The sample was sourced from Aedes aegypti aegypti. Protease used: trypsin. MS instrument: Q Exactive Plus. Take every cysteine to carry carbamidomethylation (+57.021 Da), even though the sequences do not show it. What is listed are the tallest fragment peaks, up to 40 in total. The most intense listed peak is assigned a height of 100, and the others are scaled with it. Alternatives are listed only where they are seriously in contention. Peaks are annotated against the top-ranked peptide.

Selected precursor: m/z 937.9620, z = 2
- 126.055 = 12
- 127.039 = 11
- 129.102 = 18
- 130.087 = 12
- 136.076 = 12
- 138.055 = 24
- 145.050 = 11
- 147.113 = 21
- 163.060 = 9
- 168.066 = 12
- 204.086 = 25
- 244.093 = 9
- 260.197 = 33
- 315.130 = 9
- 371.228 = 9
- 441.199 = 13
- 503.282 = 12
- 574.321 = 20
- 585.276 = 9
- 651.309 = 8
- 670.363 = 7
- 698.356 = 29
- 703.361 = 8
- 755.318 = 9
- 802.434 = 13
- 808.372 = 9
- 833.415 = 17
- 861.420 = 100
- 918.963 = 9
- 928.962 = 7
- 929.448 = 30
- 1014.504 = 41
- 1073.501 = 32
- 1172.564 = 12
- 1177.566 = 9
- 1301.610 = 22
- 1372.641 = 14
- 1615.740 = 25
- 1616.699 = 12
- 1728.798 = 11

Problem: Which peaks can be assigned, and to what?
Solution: 147.113 -> y1 +K, 260.197 -> y2 +L, 503.282 -> y4 +NE, 574.321 -> y5 +A, 703.361 -> y6 +E, 802.434 -> y7 +V, 1014.504 -> y9 +PD, 1177.566 -> y10 +Y, 585.276 -> b5, 698.356 -> b6 +L, 861.420 -> b7 +Y, 1073.501 -> b9 +PD, 1172.564 -> b10 +V, 1301.610 -> b11 +E, 651.309 -> b11++, 1372.641 -> b12 +A, 1615.740 -> b14 +NE, 808.372 -> b14++, 1728.798 -> b15 +L, 129.102 -> y1-H2O, 130.087 -> y1-NH3, 371.228 -> y3-H2O, 670.363 -> a6, 928.962 -> precursor-H2O++, 929.448 -> precursor-NH3++, 244.093 -> EN internal, 315.130 -> ENA internal, 441.199 -> PDVE internal, 136.076 -> immonium Y

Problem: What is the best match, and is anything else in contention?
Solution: NRENALYPDVEANELK, probability 98%